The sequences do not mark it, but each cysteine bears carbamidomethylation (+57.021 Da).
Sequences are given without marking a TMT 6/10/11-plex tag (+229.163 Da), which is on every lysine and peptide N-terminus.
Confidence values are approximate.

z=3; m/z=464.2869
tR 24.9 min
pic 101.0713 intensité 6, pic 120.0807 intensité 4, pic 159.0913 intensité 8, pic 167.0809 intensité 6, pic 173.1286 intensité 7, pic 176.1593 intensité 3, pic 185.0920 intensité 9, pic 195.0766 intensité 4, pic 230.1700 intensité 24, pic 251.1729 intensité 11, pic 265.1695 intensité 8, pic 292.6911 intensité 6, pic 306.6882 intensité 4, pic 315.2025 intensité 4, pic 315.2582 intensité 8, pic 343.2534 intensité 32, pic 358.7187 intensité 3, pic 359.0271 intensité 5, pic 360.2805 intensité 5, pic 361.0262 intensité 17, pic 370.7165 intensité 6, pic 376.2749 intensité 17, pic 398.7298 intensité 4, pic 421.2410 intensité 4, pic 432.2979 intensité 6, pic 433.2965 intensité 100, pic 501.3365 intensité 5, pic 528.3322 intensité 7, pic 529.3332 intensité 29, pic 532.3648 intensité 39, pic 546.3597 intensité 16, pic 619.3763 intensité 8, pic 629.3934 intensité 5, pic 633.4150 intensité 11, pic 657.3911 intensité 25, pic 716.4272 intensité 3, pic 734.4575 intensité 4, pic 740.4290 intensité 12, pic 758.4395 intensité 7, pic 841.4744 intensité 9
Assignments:
| m/z | ion |
|---|---|
| 101.0713 | immonium Q |
| 159.0913 | immonium W |
| 230.1700 | tag ion |
| 315.2582 | a1+ |
| 343.2534 | b1+ |
| 376.2749 | y1+ |
| 433.2965 | y2+ |
| 501.3365 | a2+ |
| 529.3332 | b2+ |
| 532.3648 | y3+ |
| 629.3934 | a3+ |
| 633.4150 | y4+ |
| 657.3911 | b3+ |
| 734.4575 | y5+ |
| 740.4290 | b4-H2O+ |
| 758.4395 | b4+ |
| 841.4744 | b5-H2O+ |
Leading candidate: LWQTTVGK
Conf.: 0.99
Not ruled out: -
Mods: only the fixed ones; Molecular formula: C59[13C]8H109N13[15N]2O16; Monoisotopic mass: 1389.8386 Da; Matched intensity: 70%; Cleavages seen: 7 of 7; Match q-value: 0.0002; Protein's organism: Gallus gallus; Observed mass: 1389.839 Da; Order not shown by the fragments: none

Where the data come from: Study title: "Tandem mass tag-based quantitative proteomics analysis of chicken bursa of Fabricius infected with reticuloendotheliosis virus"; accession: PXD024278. Source species: Gallus gallus. Bursa ground in liquid nitrogen, TCA/acetone precipitation, SDS lysis, trypsin digestion, TMT labelling and pooling, high-pH reversed-phase fractionation into 6 fractions; nanoLC (EASY-nLC 1000) Q Exactive Plus DDA. Conditions of this sample: strain: specific-pathogen-free chicken; material: bursa of Fabricius; fraction: 5. Protein digestion was performed with trypsin. Acquisition: HCD on Q Exactive Plus.